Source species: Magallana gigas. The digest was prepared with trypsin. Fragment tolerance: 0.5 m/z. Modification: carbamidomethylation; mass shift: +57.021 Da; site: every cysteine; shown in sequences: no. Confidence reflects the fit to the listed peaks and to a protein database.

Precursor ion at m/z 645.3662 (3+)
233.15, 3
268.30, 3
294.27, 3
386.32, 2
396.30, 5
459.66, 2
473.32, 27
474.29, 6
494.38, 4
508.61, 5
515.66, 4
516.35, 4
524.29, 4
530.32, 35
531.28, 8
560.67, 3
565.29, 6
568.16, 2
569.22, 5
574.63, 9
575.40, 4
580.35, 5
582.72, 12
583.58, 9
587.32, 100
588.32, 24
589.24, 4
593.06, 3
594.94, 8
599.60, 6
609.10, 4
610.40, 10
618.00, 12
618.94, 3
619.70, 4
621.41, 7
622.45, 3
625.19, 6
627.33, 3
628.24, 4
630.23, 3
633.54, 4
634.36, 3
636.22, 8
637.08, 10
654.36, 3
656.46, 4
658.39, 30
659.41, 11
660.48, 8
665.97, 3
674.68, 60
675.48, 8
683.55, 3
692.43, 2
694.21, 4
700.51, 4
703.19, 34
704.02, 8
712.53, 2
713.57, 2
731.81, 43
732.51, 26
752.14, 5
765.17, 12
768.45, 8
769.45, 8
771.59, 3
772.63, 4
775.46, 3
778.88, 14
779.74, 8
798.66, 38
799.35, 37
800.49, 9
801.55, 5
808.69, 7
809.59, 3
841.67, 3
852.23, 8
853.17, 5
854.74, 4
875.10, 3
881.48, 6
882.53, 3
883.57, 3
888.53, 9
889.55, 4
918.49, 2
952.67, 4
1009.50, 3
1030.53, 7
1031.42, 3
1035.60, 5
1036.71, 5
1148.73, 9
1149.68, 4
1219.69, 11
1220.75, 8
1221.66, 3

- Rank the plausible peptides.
  * KPGLPEAPIIFLAGGPGSGR, 0.98

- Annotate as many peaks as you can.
  396.30 = b4 | 473.32 = y5 | 474.29 = y5 13C | 516.35 = y11(2+) | 530.32 = y6 | 531.28 = y6 13C | 582.72 = b11(2+) | 587.32 = y7 | 588.32 = y7 13C | 621.41 = y13(2+) | 658.39 = y8 | 659.41 = y8 13C | 674.68 = b13(2+) | 703.19 = b14(2+) | 731.81 = b15(2+) | 918.49 = y10

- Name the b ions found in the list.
  b4, b11, b13, b14 and b15.

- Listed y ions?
  y5, y6, y7, y8, y10, y11 and y13.